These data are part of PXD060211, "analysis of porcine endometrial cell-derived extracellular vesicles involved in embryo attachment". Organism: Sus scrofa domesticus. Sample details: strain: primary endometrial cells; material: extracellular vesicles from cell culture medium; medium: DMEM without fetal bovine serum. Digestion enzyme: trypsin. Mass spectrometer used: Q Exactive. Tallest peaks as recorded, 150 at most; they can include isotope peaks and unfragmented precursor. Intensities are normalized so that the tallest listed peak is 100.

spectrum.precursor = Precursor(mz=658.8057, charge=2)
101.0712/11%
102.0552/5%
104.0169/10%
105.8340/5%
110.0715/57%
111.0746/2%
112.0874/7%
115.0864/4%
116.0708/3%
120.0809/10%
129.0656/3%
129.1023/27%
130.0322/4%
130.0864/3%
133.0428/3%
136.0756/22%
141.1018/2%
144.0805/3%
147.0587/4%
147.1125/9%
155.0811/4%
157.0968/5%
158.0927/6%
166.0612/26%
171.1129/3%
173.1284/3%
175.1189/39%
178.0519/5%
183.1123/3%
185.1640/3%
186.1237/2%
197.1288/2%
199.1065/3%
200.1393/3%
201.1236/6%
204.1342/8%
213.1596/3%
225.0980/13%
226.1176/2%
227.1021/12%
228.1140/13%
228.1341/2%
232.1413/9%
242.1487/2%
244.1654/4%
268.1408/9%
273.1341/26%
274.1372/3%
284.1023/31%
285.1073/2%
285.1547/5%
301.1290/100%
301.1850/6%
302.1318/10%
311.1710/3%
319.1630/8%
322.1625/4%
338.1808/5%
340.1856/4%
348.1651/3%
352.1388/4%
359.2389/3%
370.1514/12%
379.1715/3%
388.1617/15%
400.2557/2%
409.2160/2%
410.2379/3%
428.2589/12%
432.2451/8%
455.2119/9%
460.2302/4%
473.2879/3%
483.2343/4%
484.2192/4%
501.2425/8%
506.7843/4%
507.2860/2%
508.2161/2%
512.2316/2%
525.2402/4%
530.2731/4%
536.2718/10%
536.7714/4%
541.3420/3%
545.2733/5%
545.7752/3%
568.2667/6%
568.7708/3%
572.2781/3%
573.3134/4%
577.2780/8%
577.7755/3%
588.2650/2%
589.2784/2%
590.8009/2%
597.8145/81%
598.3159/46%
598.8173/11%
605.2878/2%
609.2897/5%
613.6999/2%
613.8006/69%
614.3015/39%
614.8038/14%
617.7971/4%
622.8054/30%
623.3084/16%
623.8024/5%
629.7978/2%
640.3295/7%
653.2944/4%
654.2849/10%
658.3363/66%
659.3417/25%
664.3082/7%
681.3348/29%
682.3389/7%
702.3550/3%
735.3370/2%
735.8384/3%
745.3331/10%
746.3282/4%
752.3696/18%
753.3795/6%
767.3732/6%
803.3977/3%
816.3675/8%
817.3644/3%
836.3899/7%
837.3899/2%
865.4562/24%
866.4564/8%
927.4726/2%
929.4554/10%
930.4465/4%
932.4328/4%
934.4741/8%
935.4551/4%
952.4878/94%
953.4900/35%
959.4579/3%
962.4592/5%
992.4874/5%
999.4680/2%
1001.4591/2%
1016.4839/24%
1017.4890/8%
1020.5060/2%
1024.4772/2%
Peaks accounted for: b(2) at 301.1290, y(8)-CH4SO at 952.4878, Imm-H at 110.0715, y(1) at 175.1189, y(8)-CH4SO 13C at 953.4900, y(5)-CH4SO at 681.3348, a(2) at 273.1341, y(7)-CH4SO at 865.4562, y(8) at 1016.4839, Imm-Y at 136.0756, y(6)-CH4SO at 752.3696, b(3) at 388.1617, b(3)-H2O at 370.1514, b(2) 13C at 302.1318, y(5) at 745.3331, y(7) at 929.4554, y(8) 13C at 1017.4890, b(4) at 501.2425, b(7) at 816.3675, y(9)++ at 577.2780, y(7)-CH4SO 13C at 866.4564, y(5)-CH4SO 13C at 682.3389, Imm-R-NH3 at 112.0874, y(9)-H2O++ at 568.2667, y(1)-NH3 at 158.0927, y(6)-CH4SO 13C at 753.3795, y(9)-CH4SO++ at 545.2733, y(2) at 338.1808, b(4)-H2O at 483.2343, y(3)-NH3 at 484.2192, b(7) 13C at 817.3644, b(5) at 572.2781, y(9)-H2O++ 13C at 568.7708, y(9)-CH4SO++ 13C at 545.7752, a(2) 13C at 274.1372, y(9)++ 13C at 577.7755, int HSLA at 409.2160, Imm-H 13C at 111.0746, y(8)-NH3 at 999.4680
Leading candidate: YHSLAPM(ox)YYR, probability 0.99
Mods: oxidation on M7 | Molecular formula: C61H85N15O16S | Calculated mass: 1315.6019 Da | Explained intensity: 41% | Bond coverage: 8 of 9 | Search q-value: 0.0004 | Precursor neutral mass: 1315.597 Da | Residues whose order the peaks leave open: P6-M7